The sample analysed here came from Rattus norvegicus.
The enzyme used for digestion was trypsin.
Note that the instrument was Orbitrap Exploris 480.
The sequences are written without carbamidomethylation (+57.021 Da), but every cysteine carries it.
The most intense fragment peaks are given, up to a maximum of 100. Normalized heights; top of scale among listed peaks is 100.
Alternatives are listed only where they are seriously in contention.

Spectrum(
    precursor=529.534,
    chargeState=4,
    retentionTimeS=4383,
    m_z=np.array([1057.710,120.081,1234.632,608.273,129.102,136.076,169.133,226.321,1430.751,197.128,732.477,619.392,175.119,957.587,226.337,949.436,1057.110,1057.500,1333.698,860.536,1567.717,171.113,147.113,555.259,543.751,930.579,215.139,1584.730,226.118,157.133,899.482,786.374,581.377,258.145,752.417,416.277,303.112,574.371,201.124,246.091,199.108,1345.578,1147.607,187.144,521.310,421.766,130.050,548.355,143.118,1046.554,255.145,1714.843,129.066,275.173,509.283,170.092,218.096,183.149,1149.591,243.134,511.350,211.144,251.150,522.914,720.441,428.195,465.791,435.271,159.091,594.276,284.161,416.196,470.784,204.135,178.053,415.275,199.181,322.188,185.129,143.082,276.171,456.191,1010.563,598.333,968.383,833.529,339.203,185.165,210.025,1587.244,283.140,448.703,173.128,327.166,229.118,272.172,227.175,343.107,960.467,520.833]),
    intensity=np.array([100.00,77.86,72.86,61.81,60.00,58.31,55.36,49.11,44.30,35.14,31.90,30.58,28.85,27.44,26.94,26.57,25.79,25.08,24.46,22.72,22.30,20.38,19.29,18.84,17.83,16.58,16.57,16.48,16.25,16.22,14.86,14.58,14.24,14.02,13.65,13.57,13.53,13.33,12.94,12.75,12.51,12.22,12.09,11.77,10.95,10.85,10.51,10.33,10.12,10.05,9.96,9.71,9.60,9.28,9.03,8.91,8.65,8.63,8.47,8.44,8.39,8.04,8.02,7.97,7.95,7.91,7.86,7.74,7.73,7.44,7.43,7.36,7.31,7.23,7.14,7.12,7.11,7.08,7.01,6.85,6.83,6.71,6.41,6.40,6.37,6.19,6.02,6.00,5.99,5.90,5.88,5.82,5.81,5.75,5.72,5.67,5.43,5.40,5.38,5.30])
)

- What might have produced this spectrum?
  NMGLVGIPVSTFFSRPHQK
Confidence: very high, 99%

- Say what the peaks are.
  120.081 imm(F) | 129.102 y1-H2O | 147.113 y1 | 218.096 a2 | 246.091 b2 | 255.145 y4++ | 258.145 y2-NH3 | 275.173 y2 | 284.161 internal-PVS | 303.112 b3 | 416.196 b4 | 509.283 y4 | 555.259 b6-NH3 | 752.417 y6 | 899.482 y7 | 1046.554 y8 | 1147.607 y9 | 1234.632 y10 | 1333.698 y11 | 1430.751 y12